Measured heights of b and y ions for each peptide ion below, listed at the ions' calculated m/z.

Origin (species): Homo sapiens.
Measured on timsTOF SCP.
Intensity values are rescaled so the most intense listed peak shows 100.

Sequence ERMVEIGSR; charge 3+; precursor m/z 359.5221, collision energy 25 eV
286.151 50 b2
319.172 60 y3
417.191 66 b3
432.257 100 y4
474.258 38 y8++
516.260 42 b4
561.299 42 y5
645.302 91 b5
660.367 45 y6

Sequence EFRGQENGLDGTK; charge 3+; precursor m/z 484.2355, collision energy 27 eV
305.182 61 y3
417.204 46 y8++
420.209 95 y4
490.241 46 b4
509.744 7 y10++
533.293 60 y5
590.314 100 y6
602.273 55 b11++
618.299 87 b5
661.328 34 y12++
747.342 25 b6

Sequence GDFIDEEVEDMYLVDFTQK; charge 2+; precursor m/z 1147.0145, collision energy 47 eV
548.235 61 b5
638.314 59 y5
806.320 41 b7
850.467 38 y7
905.389 100 b8
1144.571 19 y9

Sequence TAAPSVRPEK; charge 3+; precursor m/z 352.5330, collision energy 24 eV
244.129 31 b3
373.208 38 y3
406.735 54 y7++
628.378 20 y5
715.410 100 y6
812.462 42 y7

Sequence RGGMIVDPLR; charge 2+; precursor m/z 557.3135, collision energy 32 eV
385.256 100 y3
402.192 9 b4
515.276 9 b5
599.351 10 y5
614.344 13 b6
712.435 10 y6
729.371 65 b7
939.508 12 b9
957.519 6 y9

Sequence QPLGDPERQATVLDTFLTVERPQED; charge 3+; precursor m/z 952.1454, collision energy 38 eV
263.087 56 y2
339.203 32 b3
488.199 100 y4
511.251 72 b5
511.257 38 b9++
597.299 63 b11++
644.300 34 y5
646.833 56 b12++
773.342 39 y6
872.411 46 y7
893.448 74 b8
941.489 6 b17++
973.458 29 y8
1041.547 60 b19++
1086.543 21 y9
1193.591 21 b11
1233.611 23 y10
1334.659 30 y11

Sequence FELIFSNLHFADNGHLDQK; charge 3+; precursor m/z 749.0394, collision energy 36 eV
503.282 62 y4
503.286 100 b4
650.355 84 b5
697.363 39 y6
798.382 34 y14++
928.460 72 y16++

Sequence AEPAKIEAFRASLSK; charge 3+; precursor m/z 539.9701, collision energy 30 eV
298.140 27 b3
347.229 31 y3
440.256 26 y8++
504.777 9 y9++
505.298 17 y5
561.319 45 y10++
610.356 26 b6
625.367 53 y11++
636.341 24 b12++
660.885 56 y12++
661.399 29 y6
692.883 50 b13++
709.412 100 y13++
736.399 35 b14++
808.468 24 y7
879.505 29 y8
957.504 20 b9
1008.547 44 y9
1121.631 46 y10
1249.726 23 y11